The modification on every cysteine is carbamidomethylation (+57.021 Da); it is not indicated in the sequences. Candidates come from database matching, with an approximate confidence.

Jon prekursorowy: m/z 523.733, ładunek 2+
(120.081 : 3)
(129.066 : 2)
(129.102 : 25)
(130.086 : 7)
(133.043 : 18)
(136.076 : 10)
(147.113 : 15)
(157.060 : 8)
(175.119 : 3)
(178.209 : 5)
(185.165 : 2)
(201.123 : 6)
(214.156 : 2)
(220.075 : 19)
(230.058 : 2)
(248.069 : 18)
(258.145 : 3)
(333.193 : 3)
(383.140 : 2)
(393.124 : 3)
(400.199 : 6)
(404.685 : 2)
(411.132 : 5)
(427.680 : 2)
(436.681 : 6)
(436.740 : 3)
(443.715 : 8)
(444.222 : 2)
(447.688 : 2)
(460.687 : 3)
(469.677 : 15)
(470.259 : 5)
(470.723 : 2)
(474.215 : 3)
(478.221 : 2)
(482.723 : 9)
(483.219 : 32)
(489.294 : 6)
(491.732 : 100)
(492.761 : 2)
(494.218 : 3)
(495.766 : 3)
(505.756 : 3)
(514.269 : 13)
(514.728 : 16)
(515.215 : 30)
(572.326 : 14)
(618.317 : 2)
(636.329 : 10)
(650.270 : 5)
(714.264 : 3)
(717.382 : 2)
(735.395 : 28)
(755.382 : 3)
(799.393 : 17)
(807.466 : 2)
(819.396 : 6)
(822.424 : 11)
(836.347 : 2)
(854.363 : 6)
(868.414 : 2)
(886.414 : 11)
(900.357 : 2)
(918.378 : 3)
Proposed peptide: CSYM[Oxidation]RWK
Confidence: very strong, 99%
Mods: oxidation on M4
Formula: C45H67N13O12S2
Cleavages seen: 6 of 6
Labelled peaks: 129.102 is y1-H2O+, 130.086 is y1-NH3+, 133.043 is a1+, 136.076 is imm(Y), 147.113 is y1+, 220.075 is a2+, 230.058 is b2-H2O+, 248.069 is b2+, 333.193 is y2+, 383.140 is a3+, 393.124 is b3-H2O+, 400.199 is y5++, 411.132 is b3+, 443.715 is y6++, 489.294 is y3+, 491.732 is p-CH4SO++, 514.728 is p-H2O++, 515.215 is p-NH3++, 572.326 is y4-CH4SO+, 618.317 is y4-H2O+, 636.329 is y4+, 650.270 is b5-CH4SO+, 714.264 is b5+, 735.395 is y5-CH4SO+, 799.393 is y5+, 822.424 is y6-CH4SO+, 836.347 is b6-CH4SO+, 868.414 is y6-H2O+, 886.414 is y6+, 900.357 is b6+

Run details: Conditions of this sample: run type: standard; material: synthetic tryptic peptide pool. The spectra come from Orbitrap Fusion ETD, and fragmentation was by HCD. These are synthetic peptides, not a digest.